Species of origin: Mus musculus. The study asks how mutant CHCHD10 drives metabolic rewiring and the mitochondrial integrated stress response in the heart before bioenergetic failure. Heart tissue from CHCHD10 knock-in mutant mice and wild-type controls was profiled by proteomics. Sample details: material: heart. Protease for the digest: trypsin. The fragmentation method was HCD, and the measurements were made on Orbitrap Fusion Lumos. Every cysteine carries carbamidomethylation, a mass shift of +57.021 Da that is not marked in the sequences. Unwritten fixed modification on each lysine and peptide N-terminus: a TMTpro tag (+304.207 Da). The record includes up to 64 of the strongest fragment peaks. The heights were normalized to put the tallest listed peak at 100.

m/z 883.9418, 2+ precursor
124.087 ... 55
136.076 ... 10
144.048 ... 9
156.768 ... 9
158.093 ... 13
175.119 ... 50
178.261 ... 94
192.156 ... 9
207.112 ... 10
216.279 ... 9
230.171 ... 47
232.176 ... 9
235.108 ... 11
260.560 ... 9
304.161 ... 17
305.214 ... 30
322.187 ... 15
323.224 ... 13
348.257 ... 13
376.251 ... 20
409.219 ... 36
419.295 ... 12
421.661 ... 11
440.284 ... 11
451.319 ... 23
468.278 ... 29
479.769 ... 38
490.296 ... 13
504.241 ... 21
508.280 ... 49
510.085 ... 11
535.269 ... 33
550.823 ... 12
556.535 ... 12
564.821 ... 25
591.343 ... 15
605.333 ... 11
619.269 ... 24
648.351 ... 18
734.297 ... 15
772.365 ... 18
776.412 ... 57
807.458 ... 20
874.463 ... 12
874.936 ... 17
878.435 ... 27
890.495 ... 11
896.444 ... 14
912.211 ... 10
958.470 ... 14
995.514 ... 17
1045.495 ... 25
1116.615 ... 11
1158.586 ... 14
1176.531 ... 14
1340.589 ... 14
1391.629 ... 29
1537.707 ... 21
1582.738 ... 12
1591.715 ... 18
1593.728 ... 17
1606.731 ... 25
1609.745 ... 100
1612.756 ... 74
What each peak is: y1+ +R 175.119, y2+ +F 322.187, y3+ +S 409.219, y6+ +YAE 772.365, y8+ +SV 958.470, y9+ +S 1045.495, y10+ +M 1176.531, y12+ +NT 1391.629, b1+ +A 376.251, b2+ +N 490.296, b3+ +T 591.343, b6+ +MSS 896.444, b7+ +V 995.514, b8+ +Y 1158.586, y1-NH3+ 158.093, b6-H2O+ 878.435, a1+ 348.257, p-H2O++ 874.936, Imm-Y 136.076, intact tag 305.214
Leading candidate: ANTMSSVYAESFR
P(correct): 99%
Next best: nothing close
Mods: only the fixed ones; Formula: C70[13C]7H120N18[15N]2O25S; Calculated monoisotopic mass: 1765.8630 Da; Explained intensity: 28%; Backbone bonds with an ion: 11 of 12; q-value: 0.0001; Observed mass: 1765.869 Da; Order taken from the database: A9-E10